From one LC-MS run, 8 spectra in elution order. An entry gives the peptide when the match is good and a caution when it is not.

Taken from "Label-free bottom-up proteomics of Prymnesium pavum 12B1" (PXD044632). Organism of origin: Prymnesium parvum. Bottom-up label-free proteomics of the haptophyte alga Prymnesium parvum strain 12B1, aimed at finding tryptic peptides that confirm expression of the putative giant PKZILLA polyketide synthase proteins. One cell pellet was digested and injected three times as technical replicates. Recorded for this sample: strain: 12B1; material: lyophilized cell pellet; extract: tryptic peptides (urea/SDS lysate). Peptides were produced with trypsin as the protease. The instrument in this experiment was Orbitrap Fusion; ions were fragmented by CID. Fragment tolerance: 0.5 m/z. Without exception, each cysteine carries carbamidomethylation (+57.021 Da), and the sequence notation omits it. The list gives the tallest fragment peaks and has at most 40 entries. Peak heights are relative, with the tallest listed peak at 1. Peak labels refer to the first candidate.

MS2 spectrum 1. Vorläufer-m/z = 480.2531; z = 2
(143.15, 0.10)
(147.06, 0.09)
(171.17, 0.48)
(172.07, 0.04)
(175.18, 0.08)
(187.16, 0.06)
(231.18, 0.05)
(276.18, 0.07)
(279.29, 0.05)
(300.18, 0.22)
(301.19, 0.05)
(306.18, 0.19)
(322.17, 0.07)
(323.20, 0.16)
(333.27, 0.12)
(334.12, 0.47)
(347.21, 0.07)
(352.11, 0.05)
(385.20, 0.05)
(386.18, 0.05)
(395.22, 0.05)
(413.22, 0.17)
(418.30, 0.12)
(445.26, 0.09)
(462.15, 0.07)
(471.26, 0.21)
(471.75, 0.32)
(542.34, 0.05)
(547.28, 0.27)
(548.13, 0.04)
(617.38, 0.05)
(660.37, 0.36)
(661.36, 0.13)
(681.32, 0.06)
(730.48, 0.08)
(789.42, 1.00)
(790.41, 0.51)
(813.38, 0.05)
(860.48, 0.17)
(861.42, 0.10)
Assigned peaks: 143.15 -> a2, 147.06 -> y1, 171.17 -> b2, 276.18 -> y2, 300.18 -> b3, 347.21 -> y3, 385.20 -> a4, 413.22 -> b4, 418.30 -> y4, 471.26 -> prec-H2O²⁺, 542.34 -> b5, 547.28 -> y5, 548.13 -> y5 isotope, 660.37 -> y6, 661.36 -> y6 isotope, 789.42 -> y7, 790.41 -> y7 isotope, 813.38 -> b8, 860.48 -> y8, 861.42 -> y8 isotope
Candidate: VAEIEAAEK
Conf.: almost certain
Next best: none

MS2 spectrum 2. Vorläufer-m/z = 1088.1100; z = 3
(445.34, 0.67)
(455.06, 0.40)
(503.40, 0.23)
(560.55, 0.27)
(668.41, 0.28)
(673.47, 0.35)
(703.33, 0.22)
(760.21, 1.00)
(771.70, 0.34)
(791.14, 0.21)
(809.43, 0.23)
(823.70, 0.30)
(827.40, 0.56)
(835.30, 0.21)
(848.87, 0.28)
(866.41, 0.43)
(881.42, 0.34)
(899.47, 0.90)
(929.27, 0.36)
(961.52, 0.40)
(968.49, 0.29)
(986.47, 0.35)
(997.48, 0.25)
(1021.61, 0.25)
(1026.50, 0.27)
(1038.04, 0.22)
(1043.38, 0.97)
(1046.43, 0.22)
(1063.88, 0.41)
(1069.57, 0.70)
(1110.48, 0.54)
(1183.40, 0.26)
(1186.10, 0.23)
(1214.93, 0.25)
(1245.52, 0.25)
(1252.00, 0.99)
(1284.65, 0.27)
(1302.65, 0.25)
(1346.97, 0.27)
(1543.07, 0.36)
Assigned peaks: 760.21 -> y7, 835.30 -> b22³⁺, 881.42 -> b15²⁺, 997.48 -> y18-H2O²⁺, 1043.38 -> y10, 1046.43 -> b18²⁺, 1110.48 -> b19²⁺, 1252.00 -> b22²⁺
Candidate: YKDAAADEEEERQPEAEEEPGEPEEDEAA
Conf.: about even
Next best: none

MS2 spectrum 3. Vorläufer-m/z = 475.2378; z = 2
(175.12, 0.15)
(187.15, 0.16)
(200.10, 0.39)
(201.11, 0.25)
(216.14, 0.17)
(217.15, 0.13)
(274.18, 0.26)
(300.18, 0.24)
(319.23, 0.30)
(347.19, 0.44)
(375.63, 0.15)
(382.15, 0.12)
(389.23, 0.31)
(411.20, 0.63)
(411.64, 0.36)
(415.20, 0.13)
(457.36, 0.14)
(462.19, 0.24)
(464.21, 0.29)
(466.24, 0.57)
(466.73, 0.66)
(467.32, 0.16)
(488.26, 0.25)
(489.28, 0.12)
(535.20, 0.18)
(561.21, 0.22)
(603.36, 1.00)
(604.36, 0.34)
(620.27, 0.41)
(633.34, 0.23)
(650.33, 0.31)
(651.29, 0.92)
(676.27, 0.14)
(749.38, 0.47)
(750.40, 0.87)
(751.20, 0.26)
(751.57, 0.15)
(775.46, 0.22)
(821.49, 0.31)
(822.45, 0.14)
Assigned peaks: 175.12 -> y1, 200.10 -> b3, 274.18 -> y2, 347.19 -> b4, 375.63 -> y6²⁺, 389.23 -> y3, 411.20 -> y7²⁺, 462.19 -> b5, 466.24 -> prec-H2O²⁺, 488.26 -> y4, 561.21 -> b6, 603.36 -> y5, 604.36 -> y5 isotope, 676.27 -> b7, 750.40 -> y6, 751.20 -> y6 isotope, 775.46 -> b8, 821.49 -> y7, 822.45 -> y7 isotope
Candidate: GAAFDVDVR
Conf.: almost certain
Next best: none

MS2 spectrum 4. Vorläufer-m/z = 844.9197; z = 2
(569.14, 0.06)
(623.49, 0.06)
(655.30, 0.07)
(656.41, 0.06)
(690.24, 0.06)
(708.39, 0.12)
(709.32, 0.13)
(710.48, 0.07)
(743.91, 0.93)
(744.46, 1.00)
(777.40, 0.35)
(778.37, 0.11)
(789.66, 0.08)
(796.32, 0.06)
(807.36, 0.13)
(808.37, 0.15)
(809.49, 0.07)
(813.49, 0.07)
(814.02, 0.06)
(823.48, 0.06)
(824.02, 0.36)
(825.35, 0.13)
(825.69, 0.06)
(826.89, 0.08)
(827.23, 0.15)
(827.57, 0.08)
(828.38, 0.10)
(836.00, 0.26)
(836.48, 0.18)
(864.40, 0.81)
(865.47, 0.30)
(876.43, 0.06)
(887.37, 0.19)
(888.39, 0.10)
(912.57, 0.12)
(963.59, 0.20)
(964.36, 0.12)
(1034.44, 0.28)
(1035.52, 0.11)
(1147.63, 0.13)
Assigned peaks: 655.30 -> b7, 708.39 -> b8-H2O, 709.32 -> b8-NH3, 710.48 -> b8-NH3 isotope, 743.91 -> y14²⁺, 777.40 -> y6, 778.37 -> y6 isotope, 807.36 -> b9-H2O, 808.37 -> b9-NH3, 809.49 -> b9-NH3 isotope, 825.35 -> b9, 836.00 -> prec-H2O²⁺, 864.40 -> y7, 865.47 -> y7 isotope, 912.57 -> b10, 963.59 -> y8, 1034.44 -> y9, 1035.52 -> y9 isotope, 1147.63 -> y10
Candidate: TTPGNALAVSPNM[+15.9949]PFR
Conf.: highly likely
Next best: none

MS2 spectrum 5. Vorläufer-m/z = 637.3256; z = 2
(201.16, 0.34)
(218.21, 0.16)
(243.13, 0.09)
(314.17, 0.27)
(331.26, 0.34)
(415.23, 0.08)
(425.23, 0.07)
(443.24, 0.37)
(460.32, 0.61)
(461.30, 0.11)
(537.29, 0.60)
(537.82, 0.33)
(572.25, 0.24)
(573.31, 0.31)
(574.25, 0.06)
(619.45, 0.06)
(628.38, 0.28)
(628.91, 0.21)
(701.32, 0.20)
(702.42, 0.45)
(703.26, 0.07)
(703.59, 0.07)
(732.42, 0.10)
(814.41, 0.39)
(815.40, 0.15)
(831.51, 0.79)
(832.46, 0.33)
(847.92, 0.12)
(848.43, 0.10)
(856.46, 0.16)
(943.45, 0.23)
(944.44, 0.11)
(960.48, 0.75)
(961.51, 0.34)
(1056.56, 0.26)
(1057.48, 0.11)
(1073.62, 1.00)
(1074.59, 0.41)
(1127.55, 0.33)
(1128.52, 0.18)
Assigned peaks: 201.16 -> b2, 218.21 -> y2, 314.17 -> b3, 331.26 -> y3, 415.23 -> a4, 425.23 -> b4-H2O, 443.24 -> b4, 460.32 -> y4, 461.30 -> y4 isotope, 537.29 -> y9²⁺, 572.25 -> b5, 573.31 -> y5, 574.25 -> y5 isotope, 628.38 -> prec-H2O²⁺, 701.32 -> b6, 702.42 -> y6, 703.26 -> y6 isotope, 814.41 -> b7, 815.40 -> b7 isotope, 831.51 -> y7, 832.46 -> y7 isotope, 943.45 -> b8, 944.44 -> b8 isotope, 960.48 -> y8, 961.51 -> y8 isotope, 1056.56 -> b9, 1057.48 -> b9 isotope, 1073.62 -> y9, 1074.59 -> y9 isotope, 1127.55 -> b10, 1128.52 -> b10 isotope
Candidate: AELEEELELAK
Conf.: almost certain
Next best: none

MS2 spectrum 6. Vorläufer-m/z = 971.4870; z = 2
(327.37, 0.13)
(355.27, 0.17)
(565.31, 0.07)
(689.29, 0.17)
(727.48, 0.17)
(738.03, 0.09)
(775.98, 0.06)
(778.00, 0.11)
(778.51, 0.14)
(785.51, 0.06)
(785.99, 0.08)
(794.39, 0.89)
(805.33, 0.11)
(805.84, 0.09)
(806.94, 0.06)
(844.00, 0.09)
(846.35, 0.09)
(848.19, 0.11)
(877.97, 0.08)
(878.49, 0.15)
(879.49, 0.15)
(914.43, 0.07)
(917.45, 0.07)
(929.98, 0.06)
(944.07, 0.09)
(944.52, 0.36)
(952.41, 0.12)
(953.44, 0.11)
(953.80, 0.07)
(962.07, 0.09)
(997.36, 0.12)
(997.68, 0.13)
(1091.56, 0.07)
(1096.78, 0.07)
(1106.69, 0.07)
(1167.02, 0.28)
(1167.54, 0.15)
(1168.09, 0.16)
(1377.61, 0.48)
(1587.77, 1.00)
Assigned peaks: 327.37 -> a4, 355.27 -> b4, 565.31 -> b6, 689.29 -> y12²⁺, 785.51 -> y14-H2O²⁺, 794.39 -> y14²⁺, 844.00 -> y15²⁺, 879.49 -> y16²⁺, 952.41 -> y8, 1377.61 -> y12, 1587.77 -> y14
Candidate: ALAVPLPTNLDTESESER
Conf.: highly likely
Next best: none

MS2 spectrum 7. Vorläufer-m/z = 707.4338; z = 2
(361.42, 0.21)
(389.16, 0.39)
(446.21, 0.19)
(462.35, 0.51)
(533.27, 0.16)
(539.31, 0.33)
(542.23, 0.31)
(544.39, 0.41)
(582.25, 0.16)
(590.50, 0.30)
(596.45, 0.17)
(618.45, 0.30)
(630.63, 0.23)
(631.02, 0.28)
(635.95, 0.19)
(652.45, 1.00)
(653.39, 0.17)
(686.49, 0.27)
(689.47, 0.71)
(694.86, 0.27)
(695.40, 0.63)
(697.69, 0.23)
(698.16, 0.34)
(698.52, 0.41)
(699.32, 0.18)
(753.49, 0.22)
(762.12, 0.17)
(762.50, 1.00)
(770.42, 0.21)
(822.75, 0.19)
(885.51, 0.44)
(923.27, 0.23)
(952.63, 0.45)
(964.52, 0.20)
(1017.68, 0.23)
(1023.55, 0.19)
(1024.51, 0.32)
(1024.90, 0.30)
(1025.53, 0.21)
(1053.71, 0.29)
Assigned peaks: 361.42 -> y3, 462.35 -> y4, 539.31 -> b6, 544.39 -> y5-NH3, 618.45 -> y6, 652.45 -> b7, 653.39 -> b7 isotope, 698.52 -> prec-H2O²⁺, 762.50 -> y8, 952.63 -> b11, 1017.68 -> y11, 1053.71 -> b12
Candidate: AIVLAALGSGVTTLK
Conf.: highly likely
Next best: none

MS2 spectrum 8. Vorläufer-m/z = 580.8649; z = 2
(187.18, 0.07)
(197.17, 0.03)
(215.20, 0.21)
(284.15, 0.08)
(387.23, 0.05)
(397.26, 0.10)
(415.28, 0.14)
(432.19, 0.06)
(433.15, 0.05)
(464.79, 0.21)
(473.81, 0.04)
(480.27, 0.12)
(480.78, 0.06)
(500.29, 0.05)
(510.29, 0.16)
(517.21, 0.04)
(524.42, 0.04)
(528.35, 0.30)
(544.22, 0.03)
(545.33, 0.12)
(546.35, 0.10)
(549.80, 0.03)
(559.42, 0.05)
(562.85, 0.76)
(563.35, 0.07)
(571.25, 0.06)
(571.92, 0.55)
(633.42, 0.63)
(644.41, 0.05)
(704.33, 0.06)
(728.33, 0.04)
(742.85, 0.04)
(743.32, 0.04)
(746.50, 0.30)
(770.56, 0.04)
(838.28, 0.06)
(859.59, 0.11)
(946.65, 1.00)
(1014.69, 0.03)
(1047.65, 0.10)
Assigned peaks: 187.18 -> a2, 197.17 -> b2-H2O, 215.20 -> b2, 284.15 -> b3-H2O, 387.23 -> a4, 397.26 -> b4-H2O, 415.28 -> b4, 464.79 -> y8-H2O²⁺, 473.81 -> y8²⁺, 500.29 -> a5, 510.29 -> b5-H2O, 524.42 -> y9²⁺, 528.35 -> b5, 571.92 -> prec-H2O²⁺, 633.42 -> y5, 746.50 -> y6, 859.59 -> y7, 946.65 -> y8, 1014.69 -> b9, 1047.65 -> y9
Candidate: ITSLLPLYLK
Conf.: almost certain
Next best: none